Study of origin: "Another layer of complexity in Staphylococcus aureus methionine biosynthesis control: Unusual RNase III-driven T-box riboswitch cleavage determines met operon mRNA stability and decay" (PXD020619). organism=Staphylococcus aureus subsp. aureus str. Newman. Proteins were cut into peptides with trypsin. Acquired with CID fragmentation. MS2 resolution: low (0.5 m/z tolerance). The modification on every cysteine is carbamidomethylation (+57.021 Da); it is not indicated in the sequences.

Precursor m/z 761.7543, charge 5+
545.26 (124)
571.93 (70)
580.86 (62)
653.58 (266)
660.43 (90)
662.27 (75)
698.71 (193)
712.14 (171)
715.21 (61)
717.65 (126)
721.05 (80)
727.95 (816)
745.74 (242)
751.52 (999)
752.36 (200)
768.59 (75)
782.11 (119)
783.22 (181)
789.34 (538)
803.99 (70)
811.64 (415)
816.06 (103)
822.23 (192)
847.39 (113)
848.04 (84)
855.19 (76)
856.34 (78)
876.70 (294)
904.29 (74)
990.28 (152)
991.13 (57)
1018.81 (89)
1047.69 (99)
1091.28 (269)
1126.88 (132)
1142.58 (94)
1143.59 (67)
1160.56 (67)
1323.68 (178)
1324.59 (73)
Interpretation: EGYNVVDHYTYVLASDGDLMEGISHEAASFAGHNK(+8.01)
Match probability: 0.90
Precursor mass error: +2.6 ppm; Explained intensity: 65%; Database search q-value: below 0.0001; Source protein: Transketolase (tkt, P66962); Organism: Staphylococcus aureus; Observed mass: 3803.735 Da; Stretches of unproven order: E1-V6, D7-T10, Y11-V12, G17-M20, G22-K35
Annotated peaks: b5-H2O 545.26, y19³⁺ 660.43, b6 662.27, y20³⁺ 698.71, y14²⁺ 717.65, b12²⁺ 721.05, y21³⁺ 727.95, y22³⁺ 751.52, y15²⁺ 782.11, y23³⁺ 789.34, y24³⁺ or y8-NH3 822.23, y16²⁺ or b15-H2O²⁺ 847.39, b15²⁺ 856.34, y25³⁺ 876.70, y19²⁺ 990.28, y20²⁺ or b19-H2O²⁺ 1047.69, y21²⁺ or b30³⁺ 1091.28, y22²⁺ 1126.88, b10-H2O 1160.56, b11-H2O 1323.68